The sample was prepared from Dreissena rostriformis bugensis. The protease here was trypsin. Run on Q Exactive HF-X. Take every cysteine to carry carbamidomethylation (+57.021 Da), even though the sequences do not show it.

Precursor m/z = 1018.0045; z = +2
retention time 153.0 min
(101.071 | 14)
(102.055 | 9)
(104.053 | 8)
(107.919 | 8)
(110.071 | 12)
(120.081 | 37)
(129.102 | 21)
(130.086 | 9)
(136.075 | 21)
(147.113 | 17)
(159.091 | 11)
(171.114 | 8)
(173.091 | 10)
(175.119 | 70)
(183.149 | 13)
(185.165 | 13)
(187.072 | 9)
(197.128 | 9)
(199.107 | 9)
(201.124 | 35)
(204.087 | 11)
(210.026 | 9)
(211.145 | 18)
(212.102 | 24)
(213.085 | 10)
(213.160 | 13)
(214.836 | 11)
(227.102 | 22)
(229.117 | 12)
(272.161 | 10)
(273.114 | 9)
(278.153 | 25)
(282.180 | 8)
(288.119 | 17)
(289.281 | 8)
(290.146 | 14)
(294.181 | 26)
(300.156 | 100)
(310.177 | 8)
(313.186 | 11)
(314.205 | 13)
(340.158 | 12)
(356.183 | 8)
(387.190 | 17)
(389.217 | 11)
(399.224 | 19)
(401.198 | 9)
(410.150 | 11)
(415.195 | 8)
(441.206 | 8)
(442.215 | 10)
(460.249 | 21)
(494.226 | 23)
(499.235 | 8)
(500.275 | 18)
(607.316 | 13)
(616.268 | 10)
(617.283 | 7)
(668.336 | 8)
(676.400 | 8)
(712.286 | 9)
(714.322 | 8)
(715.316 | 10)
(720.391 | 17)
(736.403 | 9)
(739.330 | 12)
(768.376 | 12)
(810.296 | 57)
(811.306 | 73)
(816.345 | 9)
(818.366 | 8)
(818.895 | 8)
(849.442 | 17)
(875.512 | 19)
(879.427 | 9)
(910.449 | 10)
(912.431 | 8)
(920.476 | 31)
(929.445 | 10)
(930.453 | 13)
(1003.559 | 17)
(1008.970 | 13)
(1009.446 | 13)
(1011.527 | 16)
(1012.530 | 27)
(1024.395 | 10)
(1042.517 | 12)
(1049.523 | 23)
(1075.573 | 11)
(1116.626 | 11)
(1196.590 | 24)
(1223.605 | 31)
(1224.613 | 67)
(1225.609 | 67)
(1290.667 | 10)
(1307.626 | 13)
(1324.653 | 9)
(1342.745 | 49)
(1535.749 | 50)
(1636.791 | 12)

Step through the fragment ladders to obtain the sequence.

The precursor appears at m/z 1018.0045 with charge 2+; its neutral mass is 2033.994 Da.

For the y series, read from the C-terminus and start from water plus a proton (19.018):
y1 147.113: +128.095 = K
y2 278.153: +131.040 = M
y4 494.226: +216.073 = a gap (could be D + T, or E + S, in either order)
y5 607.316: +113.090 = L/I
y6 720.391: +113.075 = L/I
y7 849.442: +129.051 = E
y8 920.476: +71.034 = A
y9 1049.523: +129.047 = E
y10 1196.590: +147.067 = F
y11 1324.653: +128.063 = Q
y13 1535.749: +211.096 = a gap (could be N + P, in either order)
y14 1636.791: +101.042 = T
Beyond the last y ion, up to the whole peptide (MH+): 398.21 = residues not identified by this step

b series, read from the N-terminus, beginning at a proton (1.007):
b? 187.072: +186.065 = a gap (could be W, or A + D, or E + G, in either order)
b? 300.156: +113.084 = L/I
b? 399.224: +99.068 = V
b? 500.275: +101.051 = T

Reading, N- to C-terminus: [gap 186.065]LVT[gap 211.096]QFEAELL[gap 216.073]MK (unresolved stretches are given as masses). L = Leu or Ile.

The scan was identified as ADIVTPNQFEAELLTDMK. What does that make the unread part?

186.065 = AD (calculated 186.064)
211.096 = PN (calculated 211.096)
216.073 = TD (calculated 216.075)
The peptide's calculated mass is 2033.998 Da.

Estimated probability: 0.99
Interpreted peaks:
101.07,imm Q
102.06,imm E
104.05,imm M
120.08,imm F
129.10,y1-H2O
130.09,y1-NH3
147.11,y1
187.07,b2
272.16,a3
278.15,y2
300.16,b3
314.21,int IVT
399.22,b4
494.23,y4
500.28,b5
607.32,y5
720.39,y6
768.38,y13++
818.90,y14++
849.44,y7
920.48,y8
1049.52,y9
1196.59,y10
1307.63,y11-NH3
1324.65,y11
1535.75,y13
1636.79,y14